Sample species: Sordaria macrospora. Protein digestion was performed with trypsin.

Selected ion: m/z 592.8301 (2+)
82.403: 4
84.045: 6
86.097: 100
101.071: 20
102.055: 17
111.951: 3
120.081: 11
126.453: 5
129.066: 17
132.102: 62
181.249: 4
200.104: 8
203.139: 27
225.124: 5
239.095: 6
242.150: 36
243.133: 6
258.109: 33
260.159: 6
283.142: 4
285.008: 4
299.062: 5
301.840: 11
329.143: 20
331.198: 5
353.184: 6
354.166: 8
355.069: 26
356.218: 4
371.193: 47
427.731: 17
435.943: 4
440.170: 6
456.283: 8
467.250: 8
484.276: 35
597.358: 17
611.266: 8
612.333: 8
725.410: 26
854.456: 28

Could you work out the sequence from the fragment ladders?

A neutral mass of 1183.646 Da follows from the precursor at m/z 592.8301 with charge 2+.

y ladder, read from the C-terminal end, beginning with water plus a proton (19.018):
y1 132.102: +113.084 = L/I
y2 203.139: +71.037 = A
y3 260.159: +57.020 = G
y4 331.198: +71.039 = A
Going from the last y ion to the whole peptide (MH+): 853.45 = a gap, left open

b ladder, starting at 1.007 for a proton, read from the N-terminus:
b2 242.150: +241.143 = perhaps L/I + Q (order unknown)
b3 371.193: +129.043 = E
b4 484.276: +113.083 = L/I
b5 597.358: +113.082 = L/I
b6 725.410: +128.052 = Q
b7 854.456: +129.046 = E

Combined: [241.143]ELLQEAGAL. These steps give only the mass of each gap. L stands for leucine or isoleucine, which have the same mass.

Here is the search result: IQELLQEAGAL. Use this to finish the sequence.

The gap of 241.143 is IQ, calculated 241.143.
Its calculated mass is 1183.645 Da, and the precursor gives 1183.646.

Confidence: 99%
Peaks accounted for: immonium E-H2O 84.045, immonium L/I 86.097, immonium Q 101.071, immonium E 102.055, internal-AG 129.066, y1 132.102, internal-AGA 200.104, y2 203.139, b2-NH3 225.124, b2 242.150, internal-EL 243.133, internal-QE 258.109, y3 260.159, internal-QEA 329.143, y4 331.198, b3-H2O 353.184, b3-NH3 354.166, internal-ELL 356.218, b3 371.193, a4 456.283, b4-NH3 467.250, b4 484.276, b5 597.358, b6 725.410, b7 854.456